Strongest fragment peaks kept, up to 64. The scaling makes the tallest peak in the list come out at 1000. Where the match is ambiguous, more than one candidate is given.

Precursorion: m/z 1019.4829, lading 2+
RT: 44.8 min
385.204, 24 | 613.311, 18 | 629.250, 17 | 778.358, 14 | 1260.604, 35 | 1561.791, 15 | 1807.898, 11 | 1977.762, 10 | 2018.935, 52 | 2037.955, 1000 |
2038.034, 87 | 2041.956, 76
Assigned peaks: {"prec": 2037.955, "y10": 1260.604, "y13": 1561.791, "b7": 778.358, "y15": 1807.898}
Sequence: DDVFTSIHIEEFEVMAR
Conf.: 0.60

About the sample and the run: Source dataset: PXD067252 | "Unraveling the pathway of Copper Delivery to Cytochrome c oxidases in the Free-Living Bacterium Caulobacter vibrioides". The sample was prepared from Caulobacter vibrioides NA1000. The sample: strain: NA1000; material: whole cells. Peptides were generated by digestion with trypsin. Acquisition instrument: timsTOF Pro.